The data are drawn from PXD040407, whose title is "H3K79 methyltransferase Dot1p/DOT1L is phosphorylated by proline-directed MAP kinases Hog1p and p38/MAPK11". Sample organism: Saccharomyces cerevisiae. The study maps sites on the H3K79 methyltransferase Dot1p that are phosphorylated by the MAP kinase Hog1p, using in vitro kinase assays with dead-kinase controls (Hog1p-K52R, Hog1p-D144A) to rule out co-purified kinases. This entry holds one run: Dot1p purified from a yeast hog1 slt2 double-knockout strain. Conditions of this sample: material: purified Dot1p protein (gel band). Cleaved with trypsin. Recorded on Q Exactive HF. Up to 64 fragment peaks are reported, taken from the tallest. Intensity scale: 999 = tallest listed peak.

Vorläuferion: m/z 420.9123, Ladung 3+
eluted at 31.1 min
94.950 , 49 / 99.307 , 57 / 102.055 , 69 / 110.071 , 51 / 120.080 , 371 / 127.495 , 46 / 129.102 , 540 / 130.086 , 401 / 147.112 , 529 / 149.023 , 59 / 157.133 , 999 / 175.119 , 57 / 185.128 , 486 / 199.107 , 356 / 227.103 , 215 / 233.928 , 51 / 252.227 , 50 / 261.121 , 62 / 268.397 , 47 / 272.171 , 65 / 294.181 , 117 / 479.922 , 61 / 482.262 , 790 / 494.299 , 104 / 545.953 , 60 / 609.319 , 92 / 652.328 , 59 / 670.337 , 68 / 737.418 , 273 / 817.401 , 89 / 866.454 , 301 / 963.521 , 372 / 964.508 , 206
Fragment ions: y1 +K = 147.112, y2 +F = 294.181, y4 +SL = 494.299, y5 +D = 609.319, y6 +K = 737.418, y7 +E = 866.454, y8 +P = 963.521, y8^2 = 482.262, b2 +IA = 185.128, y1-18 = 129.102, y1-17 = 130.086, a2 = 157.133, int. PE-28 = 199.107, int. PE = 227.103, int. PEKDSL = 670.337, Imm-E = 102.055, Imm-F = 120.080
Possible peptides:
* IAIPEKDSLFK (prob. 0.99)
Modified residues: none
Chemical formula: C59H97N13O17
Calculated monoisotopic mass: 1259.7125 Da
Precursor error: +2.0 ppm
Explained intensity: 85%
Backbone bonds with an ion: 8 of 10
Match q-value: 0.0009
From protein: Serine/threonine-protein kinase HAL5 (HAL5, P38970)
Species: Saccharomyces cerevisiae
Order taken from the database: I1-A2, S8-L9